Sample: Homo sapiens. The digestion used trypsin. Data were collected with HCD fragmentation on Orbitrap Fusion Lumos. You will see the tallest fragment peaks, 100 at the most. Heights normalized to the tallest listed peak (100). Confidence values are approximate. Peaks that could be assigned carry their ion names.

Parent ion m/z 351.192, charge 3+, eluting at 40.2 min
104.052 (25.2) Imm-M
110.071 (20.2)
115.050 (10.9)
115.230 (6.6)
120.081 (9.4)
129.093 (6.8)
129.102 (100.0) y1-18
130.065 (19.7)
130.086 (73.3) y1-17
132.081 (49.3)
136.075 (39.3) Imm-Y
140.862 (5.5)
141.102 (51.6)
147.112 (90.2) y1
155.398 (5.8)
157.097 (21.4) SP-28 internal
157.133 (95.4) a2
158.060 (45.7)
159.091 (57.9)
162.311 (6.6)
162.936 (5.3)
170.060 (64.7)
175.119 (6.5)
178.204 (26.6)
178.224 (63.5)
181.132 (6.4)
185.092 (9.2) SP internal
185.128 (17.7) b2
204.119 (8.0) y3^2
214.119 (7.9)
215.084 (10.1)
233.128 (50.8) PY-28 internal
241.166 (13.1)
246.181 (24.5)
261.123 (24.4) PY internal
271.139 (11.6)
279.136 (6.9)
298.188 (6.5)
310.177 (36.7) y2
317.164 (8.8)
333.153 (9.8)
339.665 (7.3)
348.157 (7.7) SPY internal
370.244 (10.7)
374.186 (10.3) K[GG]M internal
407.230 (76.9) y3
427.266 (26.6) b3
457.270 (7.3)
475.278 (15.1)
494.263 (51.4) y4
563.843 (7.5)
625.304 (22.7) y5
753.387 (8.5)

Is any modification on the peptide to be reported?
Yes. Present: a diglycine remnant of ubiquitin on K3.

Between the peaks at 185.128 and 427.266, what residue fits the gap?
Here the gap is 242.138, a match for lysine (K) with a diglycine remnant of ubiquitin with its residue mass of 242.138.

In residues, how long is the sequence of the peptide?
It has 8 residues.

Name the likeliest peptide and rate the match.
1) ALK[GG]MSPYK (confidence 99%)

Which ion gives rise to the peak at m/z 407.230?
What appears at m/z 407.230 is y3, namely the last 3 residues (PYK), charge 1+.

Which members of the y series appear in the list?
y1, y2, y3, y4 and y5.

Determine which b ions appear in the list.
b2 and b3.